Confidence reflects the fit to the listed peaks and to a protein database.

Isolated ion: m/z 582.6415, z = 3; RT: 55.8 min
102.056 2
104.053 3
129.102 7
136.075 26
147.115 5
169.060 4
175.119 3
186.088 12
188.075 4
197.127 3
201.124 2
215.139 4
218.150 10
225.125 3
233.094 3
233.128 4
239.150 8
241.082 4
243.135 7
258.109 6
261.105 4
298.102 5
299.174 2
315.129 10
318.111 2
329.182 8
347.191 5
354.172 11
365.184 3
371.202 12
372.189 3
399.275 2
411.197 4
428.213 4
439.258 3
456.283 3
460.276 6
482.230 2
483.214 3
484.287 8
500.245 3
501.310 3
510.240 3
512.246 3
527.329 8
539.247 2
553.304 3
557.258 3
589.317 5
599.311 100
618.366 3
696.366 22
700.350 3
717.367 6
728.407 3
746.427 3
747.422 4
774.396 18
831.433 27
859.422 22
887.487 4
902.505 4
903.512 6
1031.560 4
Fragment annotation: imm E at 102.06 | y1-18 at 129.10 | imm Y at 136.08 | y1 at 147.12 | int(GQ) at 186.09 | y2-17 at 201.12 | int(EL-28) at 215.14 | y2 at 218.15 | int(EL-18) at 225.13 | b2-17 at 239.15 | int(EL) at 243.14 | int(QE) at 258.11 | int(GQE) at 315.13 | y3-18 at 329.18 | y3 at 347.19 | b3-17 at 354.17 | b3 at 371.20 | int(IGQE) at 428.21 | y4 at 460.28 | b4 at 484.29 | int(RDLD) at 500.25 | y5 at 589.32 | b5 at 599.31 | b6 at 696.37 | y6-17 at 700.35 | y6 at 717.37 | y7 at 774.40 | a7 at 831.43 | b7 at 859.42 | y8 at 887.49
Sequence: VRDLDPYIGQELEAK
Match probability: 0.99
Modifications: none
Molecular formula: C77H124N20O26
Calculated monoisotopic mass: 1744.8996 Da
Explained intensity: 76%
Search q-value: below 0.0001
Observed mass: 1744.903 Da
Order not shown by the fragments: V1-D3

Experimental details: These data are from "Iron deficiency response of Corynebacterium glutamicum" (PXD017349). Organism(s): Corynebacterium glutamicum ATCC 13032. Recorded for this sample: strain: ATCC 13032; genotype: wild type; material: cells; medium: glucose minimal medium; time: late exponential phase; treatment: regular iron; dose: 36 µM iron. The sample was digested using trypsin. Recorded on TripleTOF 6600.